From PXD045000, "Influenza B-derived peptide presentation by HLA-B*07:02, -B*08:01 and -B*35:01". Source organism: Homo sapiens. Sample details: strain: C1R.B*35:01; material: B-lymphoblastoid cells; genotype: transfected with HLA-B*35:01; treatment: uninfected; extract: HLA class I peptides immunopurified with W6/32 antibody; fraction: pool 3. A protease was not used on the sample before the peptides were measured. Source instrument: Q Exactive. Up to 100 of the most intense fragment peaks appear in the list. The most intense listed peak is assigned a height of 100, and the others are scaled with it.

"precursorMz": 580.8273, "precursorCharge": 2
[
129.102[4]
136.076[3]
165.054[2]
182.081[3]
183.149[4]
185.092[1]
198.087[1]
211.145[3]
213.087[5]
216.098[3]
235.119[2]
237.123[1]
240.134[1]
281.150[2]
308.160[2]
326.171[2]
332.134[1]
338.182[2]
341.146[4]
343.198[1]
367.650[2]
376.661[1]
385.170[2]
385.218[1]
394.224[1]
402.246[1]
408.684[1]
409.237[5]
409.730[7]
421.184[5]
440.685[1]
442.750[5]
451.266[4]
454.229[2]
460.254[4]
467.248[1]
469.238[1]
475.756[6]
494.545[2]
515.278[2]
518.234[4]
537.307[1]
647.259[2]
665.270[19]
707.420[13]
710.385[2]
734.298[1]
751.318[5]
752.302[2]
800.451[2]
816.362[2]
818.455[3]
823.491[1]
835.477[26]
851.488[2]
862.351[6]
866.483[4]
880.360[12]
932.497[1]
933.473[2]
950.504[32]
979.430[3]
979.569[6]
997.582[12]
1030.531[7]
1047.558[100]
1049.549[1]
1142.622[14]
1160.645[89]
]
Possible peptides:
#1 LPDQKQLRY 99%
Elemental formula: C52H85N15O15; Precursor mass error: +4.4 ppm; Taxon: Homo sapiens; Order not shown by the fragments: K5-Q6
Peak labels: {"y1": 182.081, "y2": 338.182, "y3": 451.266, "y5": 707.420, "y6": 835.477, "y7": 950.504, "y7++": 475.756, "y8": 1047.558, "b2": 211.145, "b3": 326.171, "b4": 454.229, "b6": 710.385, "b8": 979.569, "y6-NH3": 818.455, "y6-NH3++": 409.730, "y7-H2O": 932.497, "y7-NH3": 933.473, "y7-NH3++": 467.248, "y8-NH3": 1030.531, "y8-H2O++": 515.278, "b3-H2O": 308.160, "a2": 183.149, "precursor": 1160.645, "int. PD-CO": 185.092, "int. PD": 213.087, "int. PDQ": 341.146, "int. QKQ": 385.218, "int. PDQK": 469.238, "immonium Y": 136.076}